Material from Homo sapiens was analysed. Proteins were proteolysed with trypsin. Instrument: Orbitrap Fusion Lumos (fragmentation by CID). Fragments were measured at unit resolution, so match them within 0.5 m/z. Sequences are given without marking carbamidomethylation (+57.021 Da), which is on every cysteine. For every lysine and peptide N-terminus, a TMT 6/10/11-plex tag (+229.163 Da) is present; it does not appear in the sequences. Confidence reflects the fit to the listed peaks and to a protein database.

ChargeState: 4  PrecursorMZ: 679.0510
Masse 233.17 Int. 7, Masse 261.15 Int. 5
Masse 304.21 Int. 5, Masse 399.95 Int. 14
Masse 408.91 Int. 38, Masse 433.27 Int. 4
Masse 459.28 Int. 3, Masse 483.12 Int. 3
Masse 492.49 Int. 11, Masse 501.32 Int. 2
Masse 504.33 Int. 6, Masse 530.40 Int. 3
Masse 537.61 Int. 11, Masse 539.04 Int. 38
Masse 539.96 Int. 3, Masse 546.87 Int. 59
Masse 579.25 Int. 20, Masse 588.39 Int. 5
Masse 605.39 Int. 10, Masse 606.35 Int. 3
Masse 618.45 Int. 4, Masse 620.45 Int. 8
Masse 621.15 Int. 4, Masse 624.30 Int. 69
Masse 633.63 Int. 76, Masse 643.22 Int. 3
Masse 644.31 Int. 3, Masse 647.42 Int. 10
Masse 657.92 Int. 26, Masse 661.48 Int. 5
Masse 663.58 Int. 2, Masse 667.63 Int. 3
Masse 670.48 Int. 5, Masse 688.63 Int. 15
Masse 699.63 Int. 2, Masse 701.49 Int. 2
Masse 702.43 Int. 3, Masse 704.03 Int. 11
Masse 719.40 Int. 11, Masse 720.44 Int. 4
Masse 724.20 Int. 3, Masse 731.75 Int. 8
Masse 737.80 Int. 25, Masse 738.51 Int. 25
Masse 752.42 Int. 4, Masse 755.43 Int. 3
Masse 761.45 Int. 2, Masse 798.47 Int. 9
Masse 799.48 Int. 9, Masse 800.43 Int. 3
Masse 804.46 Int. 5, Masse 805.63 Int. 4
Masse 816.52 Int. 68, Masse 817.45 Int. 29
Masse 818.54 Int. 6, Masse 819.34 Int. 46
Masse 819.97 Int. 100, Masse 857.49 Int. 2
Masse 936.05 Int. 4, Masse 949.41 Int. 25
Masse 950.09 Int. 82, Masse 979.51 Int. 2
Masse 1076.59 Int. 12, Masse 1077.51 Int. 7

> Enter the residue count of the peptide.
19 residues.

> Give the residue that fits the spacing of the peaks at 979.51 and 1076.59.
gap=97.08; residue=proline (P); residue mass=97.05

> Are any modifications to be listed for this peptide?
No, there is none to report.

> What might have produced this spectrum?
- ICDCYHCHVYPYPNTAEER, 99%

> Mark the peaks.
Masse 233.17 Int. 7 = none, Masse 261.15 Int. 5 = none
Masse 304.21 Int. 5 = y2+, Masse 399.95 Int. 14 = none
Masse 408.91 Int. 38 = y7++, Masse 433.27 Int. 4 = y3+
Masse 459.28 Int. 3 = none, Masse 483.12 Int. 3 = none
Masse 492.49 Int. 11 = b9+++, Masse 501.32 Int. 2 = none
Masse 504.33 Int. 6 = y4+, Masse 530.40 Int. 3 = none
Masse 537.61 Int. 11 = none, Masse 539.04 Int. 38 = y9++
Masse 539.96 Int. 3 = none, Masse 546.87 Int. 59 = b10+++
Masse 579.25 Int. 20 = b11+++, Masse 588.39 Int. 5 = y5-NH3+
Masse 605.39 Int. 10 = y5+, Masse 606.35 Int. 3 = y5+ 13C
Masse 618.45 Int. 4 = b3+, Masse 620.45 Int. 8 = y10++
Masse 621.15 Int. 4 = none, Masse 624.30 Int. 69 = none
Masse 633.63 Int. 76 = b12+++, Masse 643.22 Int. 3 = none
Masse 644.31 Int. 3 = none, Masse 647.42 Int. 10 = none
Masse 657.92 Int. 26 = none, Masse 661.48 Int. 5 = none
Masse 663.58 Int. 2 = none, Masse 667.63 Int. 3 = none
Masse 670.48 Int. 5 = none, Masse 688.63 Int. 15 = b8++
Masse 699.63 Int. 2 = none, Masse 701.49 Int. 2 = y6-H2O+
Masse 702.43 Int. 3 = y6-NH3+, Masse 704.03 Int. 11 = b14+++
Masse 719.40 Int. 11 = y6+, Masse 720.44 Int. 4 = y6+ 13C
Masse 724.20 Int. 3 = none, Masse 731.75 Int. 8 = none
Masse 737.80 Int. 25 = none, Masse 738.51 Int. 25 = none
Masse 752.42 Int. 4 = none, Masse 755.43 Int. 3 = none
Masse 761.45 Int. 2 = none, Masse 798.47 Int. 9 = none
Masse 799.48 Int. 9 = none, Masse 800.43 Int. 3 = none
Masse 804.46 Int. 5 = none, Masse 805.63 Int. 4 = none
Masse 816.52 Int. 68 = y7+, Masse 817.45 Int. 29 = y7+ 13C
Masse 818.54 Int. 6 = none, Masse 819.34 Int. 46 = b10++
Masse 819.97 Int. 100 = none, Masse 857.49 Int. 2 = none
Masse 936.05 Int. 4 = none, Masse 949.41 Int. 25 = b12++
Masse 950.09 Int. 82 = none, Masse 979.51 Int. 2 = y8+
Masse 1076.59 Int. 12 = y9+, Masse 1077.51 Int. 7 = y9+ 13C

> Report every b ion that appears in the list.
b3, b8, b9, b10, b11, b12 and b14.